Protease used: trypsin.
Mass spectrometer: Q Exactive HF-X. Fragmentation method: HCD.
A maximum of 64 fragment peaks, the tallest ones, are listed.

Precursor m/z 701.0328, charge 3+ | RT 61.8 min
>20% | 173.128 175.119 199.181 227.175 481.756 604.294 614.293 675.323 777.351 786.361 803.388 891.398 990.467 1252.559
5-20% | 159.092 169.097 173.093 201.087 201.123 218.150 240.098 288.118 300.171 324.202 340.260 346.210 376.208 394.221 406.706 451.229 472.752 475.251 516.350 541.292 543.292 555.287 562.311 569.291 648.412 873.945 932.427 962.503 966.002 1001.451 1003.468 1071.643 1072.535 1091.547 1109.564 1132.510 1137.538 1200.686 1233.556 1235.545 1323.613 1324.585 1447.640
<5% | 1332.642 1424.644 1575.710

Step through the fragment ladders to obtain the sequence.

The precursor has m/z 701.0328 and charge 3+, which gives a neutral mass of 2100.077 Da.

y ladder (C-terminus first), start = water + proton (19.018):
y2 218.150: +199.132 = tentatively A + K, order unknown
y3 346.210: +128.060 = Q
y4 475.251: +129.041 = E
y5 604.294: +129.043 = E
y6 675.323: +71.029 = A
y7 803.388: +128.065 = Q
y8 932.427: +129.039 = E
y9 1003.468: +71.041 = A
y10 1132.510: +129.042 = E
y11 1233.556: +101.046 = T
y12 1332.642: +99.086 = V
From: last y ion; to: whole peptide (MH+); difference: 768.44 = a gap that this step does not resolve

The b ladder begins at 1.007 (a proton) and is read from the N-terminus:
b2 227.175: +226.168 = perhaps L/I + L/I
b3 340.260: +113.085 = L/I

Given the precursor mass, the b ion at 340.260 and the y ion at 1332.642 break bonds that are 429.19 apart: a gap that this step does not resolve

From these steps alone: [226.168]L[429.19]VTEAEQAEEQ[199.132]. L = Leu or Ile.

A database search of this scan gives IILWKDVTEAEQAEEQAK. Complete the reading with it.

226.168: II, 226.168 by calculation
429.19: WKD, 429.201 by calculation
199.132: AK, 199.132 by calculation
Calculated mass 2100.074 Da; observed 2100.077 Da.

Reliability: 99%
Peak labels: 159.092 -> immonium W; 199.181 -> a2; 201.123 -> y2-NH3; 218.150 -> y2; 227.175 -> b2; 340.260 -> b3; 346.210 -> y3; 475.251 -> y4; 543.292 -> int(LWKD); 604.294 -> y5; 675.323 -> y6; 786.361 -> y7-NH3; 803.388 -> y7; 932.427 -> y8; 1003.468 -> y9; 1132.510 -> y10; 1233.556 -> y11; 1332.642 -> y12; 1447.640 -> y13
Probable second peptide in the scan: HKQPALTADFVNYYFER [z=3] - 175.119 -> y1; 394.221 -> b3; 451.229 -> y3; 562.311 -> b5; 614.293 -> y4; 777.351 -> y5; 891.398 -> y6; 962.503 -> b9; 990.467 -> y7; 1137.538 -> y8; 1252.559 -> y9; 1424.644 -> y11